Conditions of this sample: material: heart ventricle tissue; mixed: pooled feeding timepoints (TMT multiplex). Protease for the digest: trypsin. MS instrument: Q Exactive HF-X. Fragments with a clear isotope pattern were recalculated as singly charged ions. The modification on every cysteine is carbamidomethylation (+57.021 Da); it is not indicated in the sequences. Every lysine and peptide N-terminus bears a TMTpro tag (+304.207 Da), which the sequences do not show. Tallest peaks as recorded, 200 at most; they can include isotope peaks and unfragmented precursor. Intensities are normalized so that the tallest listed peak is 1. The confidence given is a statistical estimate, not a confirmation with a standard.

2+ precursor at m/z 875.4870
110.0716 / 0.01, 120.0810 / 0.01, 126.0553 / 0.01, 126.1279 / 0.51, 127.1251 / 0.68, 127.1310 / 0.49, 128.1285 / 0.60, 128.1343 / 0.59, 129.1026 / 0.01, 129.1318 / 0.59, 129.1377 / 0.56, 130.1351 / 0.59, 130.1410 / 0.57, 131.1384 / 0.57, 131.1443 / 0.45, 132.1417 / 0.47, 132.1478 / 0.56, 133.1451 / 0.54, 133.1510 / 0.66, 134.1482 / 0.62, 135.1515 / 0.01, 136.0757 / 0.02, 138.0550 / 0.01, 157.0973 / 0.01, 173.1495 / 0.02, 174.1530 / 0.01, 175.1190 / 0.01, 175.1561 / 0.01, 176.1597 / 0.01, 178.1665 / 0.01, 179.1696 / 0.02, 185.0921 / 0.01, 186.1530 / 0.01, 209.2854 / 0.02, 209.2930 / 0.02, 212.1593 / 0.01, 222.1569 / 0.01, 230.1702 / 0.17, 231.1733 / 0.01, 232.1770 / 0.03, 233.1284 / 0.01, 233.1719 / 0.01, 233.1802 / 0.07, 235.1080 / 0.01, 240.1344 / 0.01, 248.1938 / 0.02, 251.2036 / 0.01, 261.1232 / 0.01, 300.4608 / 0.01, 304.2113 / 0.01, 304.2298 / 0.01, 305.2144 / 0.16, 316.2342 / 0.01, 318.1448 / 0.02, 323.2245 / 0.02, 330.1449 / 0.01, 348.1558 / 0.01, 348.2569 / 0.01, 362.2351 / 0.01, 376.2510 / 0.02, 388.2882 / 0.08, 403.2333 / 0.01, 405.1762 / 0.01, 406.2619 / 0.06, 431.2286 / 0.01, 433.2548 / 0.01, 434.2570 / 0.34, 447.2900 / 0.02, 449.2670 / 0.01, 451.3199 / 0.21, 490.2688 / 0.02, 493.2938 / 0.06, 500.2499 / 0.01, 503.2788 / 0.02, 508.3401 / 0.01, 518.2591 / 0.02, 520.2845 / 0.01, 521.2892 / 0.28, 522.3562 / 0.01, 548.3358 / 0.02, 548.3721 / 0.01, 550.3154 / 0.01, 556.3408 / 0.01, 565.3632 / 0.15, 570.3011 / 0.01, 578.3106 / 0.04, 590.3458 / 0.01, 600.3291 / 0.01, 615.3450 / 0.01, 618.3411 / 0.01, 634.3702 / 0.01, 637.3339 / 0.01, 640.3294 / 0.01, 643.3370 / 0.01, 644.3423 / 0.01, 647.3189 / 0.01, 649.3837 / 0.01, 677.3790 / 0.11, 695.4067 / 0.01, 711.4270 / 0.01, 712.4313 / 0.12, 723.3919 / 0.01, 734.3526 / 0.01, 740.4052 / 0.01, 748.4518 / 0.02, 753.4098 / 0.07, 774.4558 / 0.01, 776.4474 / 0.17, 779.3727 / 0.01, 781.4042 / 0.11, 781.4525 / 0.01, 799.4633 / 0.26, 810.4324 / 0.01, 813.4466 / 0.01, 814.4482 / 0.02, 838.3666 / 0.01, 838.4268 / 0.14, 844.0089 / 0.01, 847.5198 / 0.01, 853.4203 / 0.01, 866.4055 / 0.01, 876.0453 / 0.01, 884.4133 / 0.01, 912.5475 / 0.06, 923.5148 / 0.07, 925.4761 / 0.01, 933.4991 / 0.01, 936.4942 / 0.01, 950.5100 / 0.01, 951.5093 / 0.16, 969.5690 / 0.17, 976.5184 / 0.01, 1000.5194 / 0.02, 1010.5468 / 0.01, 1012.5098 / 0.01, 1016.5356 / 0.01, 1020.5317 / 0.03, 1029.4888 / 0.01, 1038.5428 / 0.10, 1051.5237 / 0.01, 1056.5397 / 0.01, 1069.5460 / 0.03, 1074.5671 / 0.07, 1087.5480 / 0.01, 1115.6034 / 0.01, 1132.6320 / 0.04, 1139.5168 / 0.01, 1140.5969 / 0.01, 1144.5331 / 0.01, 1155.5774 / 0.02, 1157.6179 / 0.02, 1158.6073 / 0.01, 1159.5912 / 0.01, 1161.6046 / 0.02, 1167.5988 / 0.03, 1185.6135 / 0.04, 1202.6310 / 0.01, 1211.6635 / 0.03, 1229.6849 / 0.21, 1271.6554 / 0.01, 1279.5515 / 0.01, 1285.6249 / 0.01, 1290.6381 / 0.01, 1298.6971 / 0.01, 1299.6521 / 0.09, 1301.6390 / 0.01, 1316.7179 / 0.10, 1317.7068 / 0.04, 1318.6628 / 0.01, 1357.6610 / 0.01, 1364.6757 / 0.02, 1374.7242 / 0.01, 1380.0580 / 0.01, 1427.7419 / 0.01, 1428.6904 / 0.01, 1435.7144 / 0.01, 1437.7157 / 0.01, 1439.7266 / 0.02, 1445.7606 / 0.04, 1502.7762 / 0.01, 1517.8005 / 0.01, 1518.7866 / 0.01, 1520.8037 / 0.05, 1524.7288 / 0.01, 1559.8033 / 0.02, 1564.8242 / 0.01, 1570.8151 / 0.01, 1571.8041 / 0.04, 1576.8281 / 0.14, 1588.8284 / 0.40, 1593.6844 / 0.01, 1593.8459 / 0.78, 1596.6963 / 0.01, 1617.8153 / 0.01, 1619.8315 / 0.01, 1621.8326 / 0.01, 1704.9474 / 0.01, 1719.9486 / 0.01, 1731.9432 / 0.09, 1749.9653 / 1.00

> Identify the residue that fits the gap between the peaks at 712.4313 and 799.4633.
Observed 87.0320, residue mass 87.0320, matched to serine (S).

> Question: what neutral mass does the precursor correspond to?
Using (m/z − 1.00728) × 2, the mass is 1748.959 Da.

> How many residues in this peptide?
Peptide length = 10 residues.

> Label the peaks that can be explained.
precursor: 1749.9653
reporter ion: 127.1251
reporter ion: 133.1510
reporter ion: 134.1482
reporter ion: 128.1285
reporter ion: 130.1351
reporter ion: 129.1318
reporter ion: 128.1343
reporter ion: 131.1384
reporter ion: 130.1410
reporter ion: 129.1377
reporter ion: 132.1478
reporter ion: 133.1451
reporter ion: 126.1279
reporter ion: 127.1310
reporter ion: 132.1417
reporter ion: 131.1443
b1: 434.2570
b2: 521.2892
y4: 799.4633
y8: 1229.6849
y1: 451.3199
y6: 969.5690
whole tag: 305.2144
b6: 951.5093
y2: 565.3632
b5: 838.4268
y3: 712.4313
b4: 781.4042
b7: 1038.5428
y9: 1316.7179
b9: 1299.6521
a6: 923.5148
a4: 753.4098
a2: 493.2938
a1: 406.2619
y5: 912.5475
b8: 1185.6135
y7: 1132.6320
b8-18: 1167.5988
b7-18: 1020.5317
y8-18: 1211.6635
int. PYG: 318.1448
a8: 1157.6179
int. PYGLS: 518.2591
y2-17: 548.3358
b2-18: 503.2788
immonium Y: 136.0757
y7-17: 1115.6034
a7: 1010.5468
y4-18: 781.4525
int. SPYG: 405.1762
int. PY-28: 233.1284
int. PYGL: 431.2286
immonium F: 120.0810
y9-18: 1298.6971
a9: 1271.6554
a5: 810.4324
b3: 618.3411
y8^2+: 615.3450
b6-18: 933.4991
a3: 590.3458
b3-18: 600.3291
int. SP-28: 157.0973
int. SPY-18: 330.1449
int. SPY: 348.1558
int. SP: 185.0921
int. PY: 261.1232
reporter ion: 135.1515
y3-17: 695.4067
int. SF: 235.1080

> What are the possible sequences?
ESPYGLSFNK
Probability: 99%

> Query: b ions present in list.
b1, b2, b3, b4, b5, b6, b7, b8 and b9.

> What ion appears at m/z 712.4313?
The peak at m/z 712.4313 is the ion y3, which here means the last 3 residues (FNK), charge 1+.

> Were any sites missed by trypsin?
None.